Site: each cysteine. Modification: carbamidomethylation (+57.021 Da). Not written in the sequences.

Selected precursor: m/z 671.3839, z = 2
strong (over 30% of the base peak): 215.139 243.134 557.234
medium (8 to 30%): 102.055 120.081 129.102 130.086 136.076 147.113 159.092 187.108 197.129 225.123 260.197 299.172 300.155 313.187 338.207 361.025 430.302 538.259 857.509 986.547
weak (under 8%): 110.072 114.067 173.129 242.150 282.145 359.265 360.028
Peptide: ELLEGELQAVLK, probability 99%
PTMs: none
Elemental formula: C60H104N14O20
Calculated mass: 1340.7551 Da
Error: -1.4 ppm
Explained intensity: 61%
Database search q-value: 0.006
Protein: Profilaggrin (Flg, Q8CIU0)
Precursor neutral mass: 1340.753 Da
Order not shown by the fragments: E1-L2, G5-Q8
Peaks accounted for: 147.113 is y1, 260.197 is y2, 359.265 is y3, 430.302 is y4, 857.509 is y8, 986.547 is y9, 243.134 is b2, 129.102 is y1-H2O, 130.086 is y1-NH3, 225.123 is b2-H2O, 338.207 is b3-H2O, 102.055 is a1, 215.139 is a2, 242.150 is int. LQ, 282.145 is int. LEG-H2O, 299.172 is int. QAV, 300.155 is int. LEG, 313.187 is int. LQA

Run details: The sample was prepared from Rattus norvegicus. Conditions of this sample: method: nanoLC-MS/MS, data-dependent acquisition, label-free. Protease used: trypsin.